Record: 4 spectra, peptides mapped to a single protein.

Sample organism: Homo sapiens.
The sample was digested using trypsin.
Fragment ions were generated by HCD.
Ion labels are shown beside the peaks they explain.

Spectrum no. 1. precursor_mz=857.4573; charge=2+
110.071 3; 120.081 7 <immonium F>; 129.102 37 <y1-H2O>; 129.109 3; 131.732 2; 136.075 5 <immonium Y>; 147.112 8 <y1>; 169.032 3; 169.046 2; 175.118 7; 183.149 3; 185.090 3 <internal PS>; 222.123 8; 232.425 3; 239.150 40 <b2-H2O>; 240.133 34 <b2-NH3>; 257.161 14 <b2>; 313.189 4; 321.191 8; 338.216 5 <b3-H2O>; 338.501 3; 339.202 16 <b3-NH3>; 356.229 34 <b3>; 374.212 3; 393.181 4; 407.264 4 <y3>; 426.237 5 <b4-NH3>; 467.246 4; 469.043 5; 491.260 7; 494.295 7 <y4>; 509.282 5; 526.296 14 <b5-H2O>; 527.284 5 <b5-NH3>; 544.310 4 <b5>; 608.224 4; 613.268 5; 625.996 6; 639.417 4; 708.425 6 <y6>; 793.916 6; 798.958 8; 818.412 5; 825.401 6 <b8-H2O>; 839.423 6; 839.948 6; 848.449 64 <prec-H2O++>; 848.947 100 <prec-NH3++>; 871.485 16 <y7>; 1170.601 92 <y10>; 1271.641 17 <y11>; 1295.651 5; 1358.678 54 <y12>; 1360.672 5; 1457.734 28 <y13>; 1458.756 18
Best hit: QKVSTPSDYTLSFLK (prob. 0.99)

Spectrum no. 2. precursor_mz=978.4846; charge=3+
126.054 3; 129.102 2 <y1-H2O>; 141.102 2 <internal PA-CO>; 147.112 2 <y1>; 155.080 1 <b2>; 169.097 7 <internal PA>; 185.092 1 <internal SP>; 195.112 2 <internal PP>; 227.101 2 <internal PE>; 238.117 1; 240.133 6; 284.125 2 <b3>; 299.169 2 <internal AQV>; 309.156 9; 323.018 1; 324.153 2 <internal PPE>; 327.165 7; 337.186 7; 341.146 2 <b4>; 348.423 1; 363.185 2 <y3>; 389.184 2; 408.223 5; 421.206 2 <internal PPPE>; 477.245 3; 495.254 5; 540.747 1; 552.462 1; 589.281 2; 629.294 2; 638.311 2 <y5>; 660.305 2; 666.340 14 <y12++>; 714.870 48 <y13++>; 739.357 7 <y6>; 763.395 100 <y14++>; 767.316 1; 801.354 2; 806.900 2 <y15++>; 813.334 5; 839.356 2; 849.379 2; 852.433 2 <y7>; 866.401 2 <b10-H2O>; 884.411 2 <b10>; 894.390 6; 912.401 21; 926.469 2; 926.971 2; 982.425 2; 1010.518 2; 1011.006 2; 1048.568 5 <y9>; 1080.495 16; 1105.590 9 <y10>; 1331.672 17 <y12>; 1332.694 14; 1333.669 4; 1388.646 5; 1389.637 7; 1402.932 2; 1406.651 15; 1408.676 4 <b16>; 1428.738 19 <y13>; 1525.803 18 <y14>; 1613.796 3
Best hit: GPEGGSTAQVPAPTASPPPEGPVLTFQSEK (prob. 0.99)

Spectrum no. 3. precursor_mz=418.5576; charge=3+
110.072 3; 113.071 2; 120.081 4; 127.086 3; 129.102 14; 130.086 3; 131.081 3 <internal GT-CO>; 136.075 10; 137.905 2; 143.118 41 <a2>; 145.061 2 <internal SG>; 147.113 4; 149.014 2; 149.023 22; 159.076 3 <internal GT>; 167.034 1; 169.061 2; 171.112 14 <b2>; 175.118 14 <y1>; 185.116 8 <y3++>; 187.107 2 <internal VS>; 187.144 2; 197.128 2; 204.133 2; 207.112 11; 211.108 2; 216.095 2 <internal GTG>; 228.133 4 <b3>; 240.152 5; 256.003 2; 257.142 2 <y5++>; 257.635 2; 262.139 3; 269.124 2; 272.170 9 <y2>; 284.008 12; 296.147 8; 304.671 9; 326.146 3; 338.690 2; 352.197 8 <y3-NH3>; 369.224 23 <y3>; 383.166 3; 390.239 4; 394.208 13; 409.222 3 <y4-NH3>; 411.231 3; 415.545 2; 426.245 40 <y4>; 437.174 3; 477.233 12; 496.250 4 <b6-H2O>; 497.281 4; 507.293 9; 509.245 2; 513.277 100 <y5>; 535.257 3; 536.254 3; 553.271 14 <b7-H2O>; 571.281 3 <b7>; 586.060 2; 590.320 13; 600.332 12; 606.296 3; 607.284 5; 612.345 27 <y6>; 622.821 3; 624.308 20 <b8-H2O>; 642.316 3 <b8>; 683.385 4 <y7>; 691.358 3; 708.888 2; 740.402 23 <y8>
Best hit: GLGTGQGAVSGPPR (prob. 0.99)

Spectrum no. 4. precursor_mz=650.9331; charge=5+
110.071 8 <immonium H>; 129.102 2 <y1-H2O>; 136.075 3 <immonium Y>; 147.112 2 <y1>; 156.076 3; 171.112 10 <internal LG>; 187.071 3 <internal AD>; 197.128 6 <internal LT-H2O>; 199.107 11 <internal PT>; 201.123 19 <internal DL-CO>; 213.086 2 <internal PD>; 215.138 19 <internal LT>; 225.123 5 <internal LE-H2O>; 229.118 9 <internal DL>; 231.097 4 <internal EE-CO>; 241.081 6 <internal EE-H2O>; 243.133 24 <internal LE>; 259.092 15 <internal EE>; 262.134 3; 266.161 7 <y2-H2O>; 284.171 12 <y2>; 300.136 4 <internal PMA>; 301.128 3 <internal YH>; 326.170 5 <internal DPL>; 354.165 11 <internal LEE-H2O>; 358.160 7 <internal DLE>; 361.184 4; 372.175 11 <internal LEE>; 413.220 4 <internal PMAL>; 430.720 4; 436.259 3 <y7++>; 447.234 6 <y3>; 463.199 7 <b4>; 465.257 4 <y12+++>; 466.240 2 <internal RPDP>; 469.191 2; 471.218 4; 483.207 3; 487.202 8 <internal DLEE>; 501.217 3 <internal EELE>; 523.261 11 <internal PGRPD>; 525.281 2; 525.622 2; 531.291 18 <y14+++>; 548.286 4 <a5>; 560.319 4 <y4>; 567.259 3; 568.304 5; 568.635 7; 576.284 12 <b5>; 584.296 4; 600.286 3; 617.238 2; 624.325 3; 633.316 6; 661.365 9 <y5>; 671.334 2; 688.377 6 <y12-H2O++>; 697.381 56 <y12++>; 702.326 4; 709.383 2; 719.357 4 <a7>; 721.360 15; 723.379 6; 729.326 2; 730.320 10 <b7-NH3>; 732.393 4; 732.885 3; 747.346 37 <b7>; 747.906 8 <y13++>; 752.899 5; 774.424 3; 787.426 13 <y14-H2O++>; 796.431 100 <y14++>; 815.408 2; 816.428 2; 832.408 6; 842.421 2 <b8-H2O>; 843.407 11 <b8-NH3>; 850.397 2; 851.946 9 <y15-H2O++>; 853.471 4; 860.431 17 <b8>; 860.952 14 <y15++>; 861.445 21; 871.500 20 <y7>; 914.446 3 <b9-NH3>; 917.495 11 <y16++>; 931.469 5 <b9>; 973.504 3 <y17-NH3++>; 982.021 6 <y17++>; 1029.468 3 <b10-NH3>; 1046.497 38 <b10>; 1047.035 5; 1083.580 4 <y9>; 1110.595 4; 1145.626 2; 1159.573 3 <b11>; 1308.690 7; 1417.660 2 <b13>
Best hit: YPMALGNLADLEELEPTPGRPDPLTLYHK (prob. 0.90); PYMALGNLADLEELEPTPGRPDPLTLYHK (prob. 0.05)

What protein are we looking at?
Menin (MEN1, O00255).

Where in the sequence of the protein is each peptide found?
YPMALGNLADLEELEPTPGRPDPLTLYHK (276-304), GLGTGQGAVSGPPR (503-516), GPEGGSTAQVPAPTASPPPEGPVLTFQSEK (528-557), QKVSTPSDYTLSFLK (590-604).

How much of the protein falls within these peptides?
They account for 88 of the protein's 610 residues (14%).